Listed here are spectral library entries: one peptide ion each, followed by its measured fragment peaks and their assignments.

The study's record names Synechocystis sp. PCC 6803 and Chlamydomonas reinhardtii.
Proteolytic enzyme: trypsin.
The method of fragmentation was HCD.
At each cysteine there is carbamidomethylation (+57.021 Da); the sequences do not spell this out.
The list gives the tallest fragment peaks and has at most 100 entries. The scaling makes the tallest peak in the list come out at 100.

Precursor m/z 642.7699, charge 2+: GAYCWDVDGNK
122.454 4.0
125.396 4.5
129.102 7.6 = y1-H2O
131.842 3.9
133.043 11.7 = imm(C(cam))
136.075 100.0 = imm(Y)
145.825 4.5
181.097 19.5
207.113 5.0
222.611 5.7
226.119 6.7
226.272 57.5
226.287 5.3
247.373 4.6
261.155 7.5 = y2
270.465 4.2
292.130 6.3 = b3
309.119 4.0
309.155 7.3
318.176 19.1 = y3
324.101 11.2 = internal-YC
341.808 3.8
433.203 15.1 = y4
462.144 9.0 = internal-CWD
497.210 7.0 = y8^2
532.271 13.4 = y5
540.236 4.1
625.207 4.2 = internal-YCWD
647.299 27.8 = y6
833.377 48.8 = y7
932.882 4.4
955.517 5.0
993.408 30.7 = y8
1197.358 4.5
Match probability: 99%

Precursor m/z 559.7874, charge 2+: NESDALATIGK
123.487 7.1
127.216 6.8
138.935 7.3
141.727 6.1
180.647 7.1
216.098 15.9 = a2
226.275 100.0
244.093 11.8 = b2
258.567 7.1
262.216 6.5
317.218 8.4 = y3
326.261 7.7
349.061 7.0
412.797 8.3
418.265 9.6 = y4
489.303 13.9 = y5
602.385 11.0 = y6
627.752 9.2
706.236 8.4
786.765 7.1
875.481 21.9 = y9
1074.000 7.4
Match probability: 99%

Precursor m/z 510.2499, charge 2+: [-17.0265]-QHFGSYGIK
120.080 11.2 = imm(F)
125.504 7.4
129.102 11.1 = y1-H2O
130.086 16.7 = y1-NH3
139.912 7.1
147.112 28.4 = y1
180.114 7.1
185.338 8.3
189.019 6.9
199.581 7.0
218.502 7.7
221.103 41.7 = a2
226.269 100.0
226.285 41.9
249.098 67.7 = b2
270.911 8.6
396.166 13.6 = b3
567.314 7.8 = y5
624.333 32.7 = y6
695.358 8.7
760.302 21.1 = b7
771.401 32.6 = y7
Match probability: 99%

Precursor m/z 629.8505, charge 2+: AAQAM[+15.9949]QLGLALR
143.082 36.6 = b2
150.178 5.8
160.108 9.1
172.109 6.1 = internal-AQ-CO
175.119 29.5 = y1
198.918 5.5
200.103 20.1 = internal-AQ
226.266 39.4
226.283 46.3
243.145 6.2 = a3
254.113 8.9 = b3-NH3
271.141 48.7 = b3
276.101 11.4 = internal-M[+15.9949]Q
281.093 5.5
288.203 20.1 = y2
297.157 7.0
299.135 10.2
330.111 15.9
342.176 18.9 = b4
347.138 15.7 = internal-QAM[+15.9949]
359.239 33.5 = y3
385.746 7.2 = y7^2
418.173 8.5 = internal-AQAM[+15.9949]
458.169 9.8
458.752 6.8
472.325 9.9 = y4
489.211 9.3 = b5
509.289 6.1
517.808 23.6
529.344 100.0 = y5
536.112 6.1
549.808 41.1
576.810 8.7
594.332 7.7 = y11^2
641.025 7.0
642.428 60.6 = y6
753.460 14.7 = y7-NH3
770.487 78.6 = y7
774.417 6.9
853.523 59.8 = y8-CH4SO
897.541 6.2
917.521 49.0 = y8
924.562 91.7 = y9-CH4SO
988.558 74.6 = y9
1013.157 5.6
1035.601 14.0
1052.613 10.3 = y10-CH4SO
1116.635 6.7
Match probability: 99%

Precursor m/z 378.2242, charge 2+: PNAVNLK
129.102 13.9 = y1-H2O
130.086 8.5 = y1-NH3
147.112 16.9 = y1
167.081 13.3
184.108 8.0 = a2
212.102 10.7 = b2
224.181 5.9
224.644 5.8
226.275 100.0
226.288 7.0
285.156 12.1 = internal-NAV
330.890 6.7
374.239 22.8 = y3
444.795 6.5
467.261 7.8
473.309 7.8 = y4
540.139 6.7
544.343 20.3 = y5
614.296 6.1
641.361 14.2 = y6-NH3
658.386 34.9 = y6
682.627 7.2
752.605 6.6
Match probability: 99%